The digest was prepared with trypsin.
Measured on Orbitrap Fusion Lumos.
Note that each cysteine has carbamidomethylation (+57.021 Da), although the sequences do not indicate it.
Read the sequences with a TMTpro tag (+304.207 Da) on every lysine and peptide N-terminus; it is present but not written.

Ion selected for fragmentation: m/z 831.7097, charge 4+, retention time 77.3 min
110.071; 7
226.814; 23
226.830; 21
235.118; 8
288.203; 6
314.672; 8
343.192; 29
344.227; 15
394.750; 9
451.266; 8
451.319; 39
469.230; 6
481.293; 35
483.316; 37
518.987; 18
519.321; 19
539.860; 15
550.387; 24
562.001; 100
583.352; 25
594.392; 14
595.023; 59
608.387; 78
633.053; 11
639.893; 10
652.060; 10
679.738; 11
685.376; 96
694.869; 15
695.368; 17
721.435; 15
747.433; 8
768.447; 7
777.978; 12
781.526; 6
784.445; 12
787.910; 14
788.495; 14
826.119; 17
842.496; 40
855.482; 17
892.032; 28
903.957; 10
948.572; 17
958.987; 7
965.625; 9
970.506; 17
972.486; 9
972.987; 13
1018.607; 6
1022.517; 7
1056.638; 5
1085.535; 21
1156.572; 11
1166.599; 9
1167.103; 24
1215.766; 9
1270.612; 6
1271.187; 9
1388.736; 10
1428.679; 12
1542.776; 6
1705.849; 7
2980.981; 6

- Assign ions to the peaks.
  y2 +LR: 288.203
y3 +Y: 451.266
y5 +PH: 685.376
y5^2: 343.192
y6 +V: 784.445
y7 +A: 855.482
y8 +D: 970.506
y9 +D: 1085.535
y10 +A: 1156.572
y11 +N: 1270.612
y13 +GT: 1428.679
b3 +LKD: 965.625
b3^2: 483.316
b4^2 +L: 539.860
b5 +H: 1215.766
b5^2: 608.387
b7^2 +PE: 721.435
b7^3: 481.293
b8^2 +L: 777.978
b8^3: 518.987
b9^2 +E: 842.496
b9^3: 562.001
b10^2 +V: 892.032
b10^3: 595.023
b11^2 +I: 948.572
b13-H2O^2: 1018.607
int. HP: 235.118
int. PELE: 469.230
imm H: 110.071
b8^3 iso1: 519.321

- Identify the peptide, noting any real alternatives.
  LKDLHPELEVIGTNADDAVPHYLR - 0.99